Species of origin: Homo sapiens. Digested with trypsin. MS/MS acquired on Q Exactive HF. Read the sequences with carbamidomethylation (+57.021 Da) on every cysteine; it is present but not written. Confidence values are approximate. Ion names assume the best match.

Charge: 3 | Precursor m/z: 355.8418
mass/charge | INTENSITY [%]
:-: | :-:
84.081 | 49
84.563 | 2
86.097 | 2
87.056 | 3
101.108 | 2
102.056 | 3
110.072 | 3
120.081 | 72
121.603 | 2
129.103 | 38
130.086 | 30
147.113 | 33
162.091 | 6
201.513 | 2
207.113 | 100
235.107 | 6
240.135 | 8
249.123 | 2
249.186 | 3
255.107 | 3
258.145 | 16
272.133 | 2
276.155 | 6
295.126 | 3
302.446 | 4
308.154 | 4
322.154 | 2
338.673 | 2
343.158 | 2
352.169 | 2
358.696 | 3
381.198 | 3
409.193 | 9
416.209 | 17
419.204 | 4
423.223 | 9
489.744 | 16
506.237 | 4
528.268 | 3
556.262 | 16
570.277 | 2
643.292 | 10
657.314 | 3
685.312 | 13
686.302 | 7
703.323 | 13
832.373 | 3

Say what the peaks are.
y1 +K at 147.113, y2 +E at 276.155, y3 +F at 423.223, y5^2 +RH at 358.696, y6^2 +D at 416.209, y7^2 +F at 489.744, b2 +SF at 235.107, b4 +DR at 506.237, b5 +H at 643.292, b5^2 at 322.154, y1-H2O at 129.103, y1-NH3 at 130.086, y2-H2O at 258.145, y4-NH3^2 at 272.133, a2 at 207.113, int(DRH) at 409.193, int(FDR) at 419.204, int(FDRH) at 556.262, int(RHFE) at 570.277, imm(K-NH3) at 84.081, imm(K) at 101.108, imm(E) at 102.056, imm(H) at 110.072, imm(F) at 120.081

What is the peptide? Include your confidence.
SFDRHFEK (99%)